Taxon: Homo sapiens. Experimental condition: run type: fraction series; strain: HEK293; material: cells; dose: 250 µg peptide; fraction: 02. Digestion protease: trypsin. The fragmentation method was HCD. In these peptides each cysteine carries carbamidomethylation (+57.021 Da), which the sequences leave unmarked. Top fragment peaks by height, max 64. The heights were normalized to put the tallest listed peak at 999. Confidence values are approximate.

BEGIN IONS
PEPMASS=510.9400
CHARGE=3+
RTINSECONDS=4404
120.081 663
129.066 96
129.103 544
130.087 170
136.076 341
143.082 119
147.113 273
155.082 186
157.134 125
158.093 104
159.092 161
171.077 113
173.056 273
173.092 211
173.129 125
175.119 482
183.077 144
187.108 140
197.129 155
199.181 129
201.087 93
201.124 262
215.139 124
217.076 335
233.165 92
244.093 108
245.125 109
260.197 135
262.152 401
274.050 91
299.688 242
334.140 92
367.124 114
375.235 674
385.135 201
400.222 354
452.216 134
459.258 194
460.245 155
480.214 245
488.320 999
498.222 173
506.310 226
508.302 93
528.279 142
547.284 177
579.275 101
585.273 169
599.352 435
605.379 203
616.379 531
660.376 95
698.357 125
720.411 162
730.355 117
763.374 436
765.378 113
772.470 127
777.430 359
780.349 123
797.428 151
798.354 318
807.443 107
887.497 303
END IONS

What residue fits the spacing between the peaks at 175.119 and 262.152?
The peaks are 87.033 apart, matching serine (S) with residue mass 87.032.

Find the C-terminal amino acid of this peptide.
Arginine, i.e. R.

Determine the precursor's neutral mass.
Multiplying (m/z − 1.00728) by 3 gives a neutral mass of 1529.798 Da.

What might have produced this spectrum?
EADSIKN[Deamidated]GVQLLSR
Est. probability: 99%

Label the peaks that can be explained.
158.093 [y_1-NH3], 173.092 [a_2], 175.119 [y_1], 183.077 [b_2-H2O], 201.087 [b_2], 245.125 [y_2-NH3], 262.152 [y_2], 299.688 [y_5-H2O 2+], 375.235 [y_3], 385.135 [b_4-H2O], 400.222 [int. KN[Deamidated]GV], 488.320 [y_4], 498.222 [b_5-H2O], 508.302 [y_9 2+], 599.352 [y_5-NH3], 616.379 [y_5], 772.470 [y_7], 887.497 [y_8]

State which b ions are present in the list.
b2.

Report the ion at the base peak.
m/z 488.320, ion y_4, the last 4 residues (LLSR), charge 1+.

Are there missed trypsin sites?
The number of missed sites is 1: after K6.

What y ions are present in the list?
y1, y2, y3, y4, y5, y7, y8 and y9.